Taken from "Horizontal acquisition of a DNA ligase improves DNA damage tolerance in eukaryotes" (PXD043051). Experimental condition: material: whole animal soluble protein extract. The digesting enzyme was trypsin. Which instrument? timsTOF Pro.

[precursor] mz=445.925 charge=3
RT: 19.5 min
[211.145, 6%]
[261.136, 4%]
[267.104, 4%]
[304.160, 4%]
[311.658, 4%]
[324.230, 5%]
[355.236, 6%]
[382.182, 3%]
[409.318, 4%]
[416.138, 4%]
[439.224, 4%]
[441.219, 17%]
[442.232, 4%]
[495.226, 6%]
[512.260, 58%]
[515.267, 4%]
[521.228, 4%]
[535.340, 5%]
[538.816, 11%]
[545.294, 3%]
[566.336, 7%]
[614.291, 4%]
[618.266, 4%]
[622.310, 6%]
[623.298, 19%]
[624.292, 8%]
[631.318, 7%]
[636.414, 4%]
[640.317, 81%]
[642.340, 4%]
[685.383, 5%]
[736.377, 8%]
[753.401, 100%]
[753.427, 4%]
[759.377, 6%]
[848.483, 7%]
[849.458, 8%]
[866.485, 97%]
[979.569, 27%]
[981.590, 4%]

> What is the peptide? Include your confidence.
1. MKPILLQAHER 99%

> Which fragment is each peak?
304.160: y2+ +ER
441.219: y3+ +H
512.260: y4+ +A
640.317: y5+ +Q
753.401: y6+ +L
866.485: y7+ +L
979.569: y8+ +I
538.816: y9++ +P
495.226: y4-NH3+
622.310: y5-H2O+
623.298: y5-NH3+
311.658: y5-H2O++
736.377: y6-NH3+
848.483: y7-H2O+
849.458: y7-NH3+
566.336: b5-NH3+
211.145: internal-PI
324.230: internal-PIL
355.236: internal-LLQ

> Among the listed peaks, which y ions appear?
y2, y3, y4, y5, y6, y7, y8 and y9.

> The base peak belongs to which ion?
The signal at m/z 753.401 corresponds to y6+, namely the last 6 residues (LQAHER), charge 1+.

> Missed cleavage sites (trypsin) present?
Zero missed sites.

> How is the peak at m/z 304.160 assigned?
Peak at m/z 304.160, assigned y2+: the last 2 residues (ER), charge 1+.